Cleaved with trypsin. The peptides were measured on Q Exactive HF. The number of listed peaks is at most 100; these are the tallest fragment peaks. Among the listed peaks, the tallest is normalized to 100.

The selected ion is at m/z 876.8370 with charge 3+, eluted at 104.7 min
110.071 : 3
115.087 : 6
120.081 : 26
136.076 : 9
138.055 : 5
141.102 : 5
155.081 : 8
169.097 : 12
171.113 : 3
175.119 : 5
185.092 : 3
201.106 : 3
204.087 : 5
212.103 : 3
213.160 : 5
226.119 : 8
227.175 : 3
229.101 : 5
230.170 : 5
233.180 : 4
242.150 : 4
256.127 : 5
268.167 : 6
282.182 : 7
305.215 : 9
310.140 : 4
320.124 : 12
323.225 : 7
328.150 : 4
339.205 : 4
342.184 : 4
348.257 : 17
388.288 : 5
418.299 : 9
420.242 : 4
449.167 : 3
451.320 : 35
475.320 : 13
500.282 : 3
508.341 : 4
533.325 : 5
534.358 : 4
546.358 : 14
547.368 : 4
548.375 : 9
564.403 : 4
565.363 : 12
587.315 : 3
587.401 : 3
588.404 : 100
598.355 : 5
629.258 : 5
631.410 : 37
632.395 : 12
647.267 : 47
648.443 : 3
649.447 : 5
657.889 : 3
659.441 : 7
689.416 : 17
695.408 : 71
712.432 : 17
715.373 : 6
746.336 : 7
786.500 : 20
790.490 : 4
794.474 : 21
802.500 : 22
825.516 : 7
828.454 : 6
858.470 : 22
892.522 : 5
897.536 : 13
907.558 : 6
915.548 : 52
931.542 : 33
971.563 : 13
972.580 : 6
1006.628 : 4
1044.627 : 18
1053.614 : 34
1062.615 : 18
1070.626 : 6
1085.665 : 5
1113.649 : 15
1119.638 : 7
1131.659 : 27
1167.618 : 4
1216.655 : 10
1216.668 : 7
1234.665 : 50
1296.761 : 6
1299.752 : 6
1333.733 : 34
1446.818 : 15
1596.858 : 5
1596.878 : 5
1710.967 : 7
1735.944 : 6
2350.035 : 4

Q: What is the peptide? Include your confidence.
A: (+304.21)-DLVGLELSPALYPMLFNK(+304.21)
Posterior probability: 99%

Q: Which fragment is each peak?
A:
120.081: immonium F
136.076: immonium Y
256.127: int. SPA
282.182: int. PAL
305.215: cleaved tag
342.184: int. PML
420.242: b1
451.320: y1
533.325: b2
565.363: y2
632.395: b3
689.416: b4
695.408: y3-NH3
712.432: y3
802.500: b5
825.516: y4
931.542: b6
1044.627: b7
1053.614: y6
1113.649: b8-H2O
1131.659: b8
1216.668: y7
1299.752: b10

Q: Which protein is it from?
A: Neurofibromin (Nf1, P97526), residues 921 to 938.

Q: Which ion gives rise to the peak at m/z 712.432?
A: The ion at m/z 712.432 is y3, corresponding to the last 3 residues (FNK), charge 1+.